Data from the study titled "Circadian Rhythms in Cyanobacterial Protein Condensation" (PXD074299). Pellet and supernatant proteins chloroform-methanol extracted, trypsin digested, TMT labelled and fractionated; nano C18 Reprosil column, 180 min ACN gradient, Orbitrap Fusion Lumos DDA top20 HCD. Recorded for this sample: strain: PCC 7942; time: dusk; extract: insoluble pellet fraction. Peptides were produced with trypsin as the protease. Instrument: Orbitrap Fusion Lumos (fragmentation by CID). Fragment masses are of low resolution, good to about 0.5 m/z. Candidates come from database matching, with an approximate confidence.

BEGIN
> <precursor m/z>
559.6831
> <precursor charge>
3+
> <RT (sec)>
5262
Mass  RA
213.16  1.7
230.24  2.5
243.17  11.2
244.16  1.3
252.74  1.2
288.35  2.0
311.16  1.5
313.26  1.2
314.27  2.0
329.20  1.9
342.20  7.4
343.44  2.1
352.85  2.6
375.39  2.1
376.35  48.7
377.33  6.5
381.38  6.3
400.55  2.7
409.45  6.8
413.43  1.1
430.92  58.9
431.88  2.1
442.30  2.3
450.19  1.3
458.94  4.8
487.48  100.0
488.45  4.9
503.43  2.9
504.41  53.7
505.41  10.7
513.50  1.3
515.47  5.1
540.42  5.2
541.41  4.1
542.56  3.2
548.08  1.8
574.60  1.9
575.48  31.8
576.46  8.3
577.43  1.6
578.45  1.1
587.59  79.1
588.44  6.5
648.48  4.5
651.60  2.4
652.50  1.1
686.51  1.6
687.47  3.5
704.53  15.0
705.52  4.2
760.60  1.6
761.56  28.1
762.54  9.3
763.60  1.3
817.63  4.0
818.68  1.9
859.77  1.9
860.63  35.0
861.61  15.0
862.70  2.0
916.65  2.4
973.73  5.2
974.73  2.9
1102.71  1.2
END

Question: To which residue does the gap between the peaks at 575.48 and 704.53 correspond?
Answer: Difference 129.05, in line with glutamate (E) (residue mass 129.04).

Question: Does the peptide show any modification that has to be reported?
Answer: Yes. What should be reported: a TMT 6/10/11-plex tag on the N-terminus and a TMT 6/10/11-plex tag on K11.

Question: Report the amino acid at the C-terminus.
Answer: Residue: lysine (K).

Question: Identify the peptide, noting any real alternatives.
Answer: [+229.1629]-ALYAIVLEAQK[+229.1629]
P(correct): 0.99

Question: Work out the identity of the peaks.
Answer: 352.85 = y4^2, 376.35 = y1, 377.33 = y1 M+1, 381.38 = b5^2, 409.45 = y5^2, 430.92 = b6^2, 458.94 = y6^2, 487.48 = b7^2, 504.41 = y2, 505.41 = y2 M+1, 515.47 = y7^2, 575.48 = y3, 576.46 = y3 M+1, 587.59 = b9^2, 648.48 = b4, 651.60 = b10^2, 687.47 = y4-NH3, 704.53 = y4, 705.52 = y4 M+1, 761.56 = b5, 762.54 = b5 M+1, 817.63 = y5, 818.68 = y5 M+1, 860.63 = b6, 861.61 = b6 M+1, 916.65 = y6, 973.73 = b7, 974.73 = b7 M+1, 1102.71 = b8

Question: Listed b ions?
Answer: b4, b5, b6, b7, b8, b9 and b10.

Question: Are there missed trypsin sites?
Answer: No.

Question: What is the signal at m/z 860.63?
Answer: For m/z 860.63, the assignment is b6: the first 6 residues (ALYAIV), charge 1+.